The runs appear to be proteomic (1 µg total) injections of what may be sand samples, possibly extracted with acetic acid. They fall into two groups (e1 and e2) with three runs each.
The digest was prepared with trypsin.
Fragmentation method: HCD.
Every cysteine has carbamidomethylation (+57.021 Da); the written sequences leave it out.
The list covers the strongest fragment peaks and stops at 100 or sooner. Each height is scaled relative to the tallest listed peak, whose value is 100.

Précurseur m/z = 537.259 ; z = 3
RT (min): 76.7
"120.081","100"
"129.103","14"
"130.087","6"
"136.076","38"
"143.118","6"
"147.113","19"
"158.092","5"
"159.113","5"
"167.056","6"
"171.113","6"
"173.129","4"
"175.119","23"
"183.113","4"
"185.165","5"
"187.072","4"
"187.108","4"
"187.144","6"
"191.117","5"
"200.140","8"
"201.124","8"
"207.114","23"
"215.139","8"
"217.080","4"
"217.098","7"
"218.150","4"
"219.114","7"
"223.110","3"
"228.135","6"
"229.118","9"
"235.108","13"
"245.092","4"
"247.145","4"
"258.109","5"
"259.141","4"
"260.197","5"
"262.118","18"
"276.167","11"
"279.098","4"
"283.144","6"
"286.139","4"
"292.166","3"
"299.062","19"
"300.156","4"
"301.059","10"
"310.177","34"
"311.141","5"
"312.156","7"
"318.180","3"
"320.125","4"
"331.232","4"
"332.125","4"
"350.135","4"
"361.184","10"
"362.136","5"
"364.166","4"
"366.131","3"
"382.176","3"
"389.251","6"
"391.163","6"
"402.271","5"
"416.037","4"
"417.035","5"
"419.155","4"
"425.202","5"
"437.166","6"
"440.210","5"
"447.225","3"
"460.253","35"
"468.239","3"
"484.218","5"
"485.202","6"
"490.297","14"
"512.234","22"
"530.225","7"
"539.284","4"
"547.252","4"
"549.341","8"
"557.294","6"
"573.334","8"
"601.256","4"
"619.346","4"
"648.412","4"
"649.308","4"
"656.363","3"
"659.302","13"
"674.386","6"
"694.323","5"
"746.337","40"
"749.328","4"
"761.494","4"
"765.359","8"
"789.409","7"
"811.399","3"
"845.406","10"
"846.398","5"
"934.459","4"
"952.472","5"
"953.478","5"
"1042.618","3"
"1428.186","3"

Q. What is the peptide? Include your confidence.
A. FNIGDFAVSFSDYK 99%

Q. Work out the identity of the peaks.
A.
147.113 y1
310.177 y2
425.202 y3
512.234 y4
659.302 y5
746.337 y6
845.406 y7
262.118 b2
547.252 b5
694.323 b6
765.359 b7
129.103 y1-H2O
130.087 y1-NH3
292.166 y2-H2O
245.092 b2-NH3
530.225 b5-NH3
286.139 internal-IGD
318.180 internal-FAV
320.125 internal-GDF
332.125 internal-FSD-H2O
350.135 internal-FSD
366.131 internal-SDY
391.163 internal-GDFA
437.166 internal-SFSD
120.081 Imm-F
136.076 Imm-Y
Likely also present: VSLGEAVYDTIVADR [z=3] - y1 175.119, b2 187.108, y3 361.184, y4 460.253, b6 557.294, y5 573.334, b7 656.363, y6 674.386, y7 789.409, b9 934.459, y8 952.472